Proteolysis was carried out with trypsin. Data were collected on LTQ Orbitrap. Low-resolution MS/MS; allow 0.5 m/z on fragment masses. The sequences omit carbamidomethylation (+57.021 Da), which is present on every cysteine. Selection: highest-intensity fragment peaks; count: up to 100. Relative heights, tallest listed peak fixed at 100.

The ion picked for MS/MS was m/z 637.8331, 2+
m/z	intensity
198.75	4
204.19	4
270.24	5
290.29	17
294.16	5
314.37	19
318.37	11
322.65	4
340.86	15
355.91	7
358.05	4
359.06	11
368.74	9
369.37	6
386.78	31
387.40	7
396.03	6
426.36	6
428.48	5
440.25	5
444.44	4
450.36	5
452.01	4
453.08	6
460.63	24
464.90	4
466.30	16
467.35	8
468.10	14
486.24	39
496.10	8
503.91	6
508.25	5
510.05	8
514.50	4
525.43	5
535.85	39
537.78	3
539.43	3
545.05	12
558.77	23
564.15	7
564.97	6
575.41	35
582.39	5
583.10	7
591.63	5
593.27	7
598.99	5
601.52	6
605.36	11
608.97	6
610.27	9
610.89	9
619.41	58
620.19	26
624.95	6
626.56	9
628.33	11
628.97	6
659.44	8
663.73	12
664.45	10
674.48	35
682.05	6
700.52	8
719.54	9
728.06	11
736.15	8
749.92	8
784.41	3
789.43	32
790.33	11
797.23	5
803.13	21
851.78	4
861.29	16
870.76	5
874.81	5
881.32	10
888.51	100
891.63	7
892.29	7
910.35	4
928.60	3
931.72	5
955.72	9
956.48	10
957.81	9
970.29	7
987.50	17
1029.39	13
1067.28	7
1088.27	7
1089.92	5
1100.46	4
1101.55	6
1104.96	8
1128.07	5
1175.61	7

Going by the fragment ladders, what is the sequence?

The precursor, m/z 637.8331 with charge state 2+, has neutral mass 1273.652 Da.

y series, C-terminal end first, starting from the mass of water plus a proton (19.018):
y2 290.29: +271.27 = a gap consistent with D + R
y? 575.41: +285.12 = a gap consistent with E + R, or V + W
y? 674.48: +99.07 = V
y? 789.43: +114.95 = D
y? 888.51: +99.08 = V
y? 987.50: +98.99 = V
y? 1175.61: +188.11 = a gap consistent with G + M, or S + T
Delta mass, final y ion to intact peptide (MH+): 99.05 = V

Stepping through the b ions from the N-terminus, beginning from a proton (1.007):
b? 387.40: +386.39 = residues not identified by this step
b? 486.24: +98.84 = V
b? 601.52: +115.28 = D
b? 700.52: +99.00 = V
b? 928.60: +228.08 = a gap consistent with D + L/I, or E + V, or M + P, or N + N
b? 1100.46: +171.86 = a gap consistent with A + T, or D + G
Spacing between the final b ion and MH+ minus water: 156.19 = R

The complement of y 290.29 lies 56.78 from b 928.60: G
The complement of y 290.29 lies 115.08 from b 1100.46: D

The steps fix V{188.11}VVDV{228.08}GDR, where a mass stands for residues that they leave open.

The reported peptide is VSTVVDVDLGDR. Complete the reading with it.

188.11 Da is ST, whose residues add up to 188.080.
228.08 Da is DL, whose residues add up to 228.111.
Peptide mass: 1273.651 Da (calculated).

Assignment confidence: secure
Assignments:
* 888.51 = y8
* 486.24 = b5
* 535.85 = y10-H2O(2+)
* 575.41 = y5
* 674.48 = y6
* 789.43 = y7
* 987.50 = y9
* 290.29 = y2
* 545.05 = y10(2+)
* 790.33 = y7 isotope
* 700.52 = b7
* 1175.61 = y11
* 387.40 = b4
* 601.52 = b6
* 369.37 = b4-H2O
* 270.24 = b3-H2O
* 1100.46 = b11
* 928.60 = b9